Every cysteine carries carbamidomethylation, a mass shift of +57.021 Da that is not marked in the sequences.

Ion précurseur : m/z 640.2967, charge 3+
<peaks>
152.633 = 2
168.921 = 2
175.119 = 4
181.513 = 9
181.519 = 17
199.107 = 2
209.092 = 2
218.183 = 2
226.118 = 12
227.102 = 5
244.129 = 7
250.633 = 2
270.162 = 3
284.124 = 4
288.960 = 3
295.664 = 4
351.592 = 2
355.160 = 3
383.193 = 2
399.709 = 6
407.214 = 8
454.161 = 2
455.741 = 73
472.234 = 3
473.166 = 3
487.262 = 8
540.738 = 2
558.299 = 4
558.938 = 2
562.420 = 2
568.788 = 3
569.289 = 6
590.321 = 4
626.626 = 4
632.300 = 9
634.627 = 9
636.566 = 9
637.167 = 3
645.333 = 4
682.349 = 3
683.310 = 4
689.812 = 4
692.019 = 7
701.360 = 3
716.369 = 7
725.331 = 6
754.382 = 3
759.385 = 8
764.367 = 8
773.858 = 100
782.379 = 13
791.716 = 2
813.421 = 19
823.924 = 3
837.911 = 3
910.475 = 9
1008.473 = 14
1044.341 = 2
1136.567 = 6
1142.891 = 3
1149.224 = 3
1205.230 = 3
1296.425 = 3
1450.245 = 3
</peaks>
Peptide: (ac)-SDKPADVICEGDVCRR (90%)
Modified residues: acetylation on the N-terminus
Elemental formula: C76H127N25O29S2
Precursor mass error: +0.5 ppm
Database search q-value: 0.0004
Protein match: Thioredoxin domain-containing protein (CHLRE_02g094100v5, A8I9L1)
Organism: Chlamydomonas reinhardtii
Stretches of unproven order: S1-D2, V7-D12, V13-R15
Marked peaks:
175.12 y1
590.32 y4
295.66 y4 2+
632.30 y10 2+
689.81 y11 2+
725.33 y12 2+
773.86 y13 2+
837.91 y14 2+
558.94 y14 3+
355.16 b3-H2O
227.10 b4-NH3 2+
634.63 precursor-NH3 3+
284.12 int PAD
383.19 int PADV
Likely also present: SAGAGAGPGGVPEPPASAGPASR [z=3] - y5 487.26, y6 558.30, y7 645.33, b10 683.31, y8 716.37, b11 782.38, y9 813.42, y10 910.48, b13 1008.47, y12 1136.57

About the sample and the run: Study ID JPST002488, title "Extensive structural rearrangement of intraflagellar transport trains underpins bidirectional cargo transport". The sample was prepared from Chlamydomonas reinhardtii. Conditions of this sample: strain: CC-4422 (dhc1b-3, mt+); genotype: dhc1b-3 temperature-sensitive dynein-2 heavy chain mutant; material: cilia; treatment: 34 °C for 10 hours, in situ DSSO cross-linking; medium: Tris-acetate-phosphate (TAP); extract: DSSO cross-linked peptides, size exclusion chromatography fraction; fraction: SEC C4. The enzyme used for digestion was trypsin. The instrument was Orbitrap Eclipse.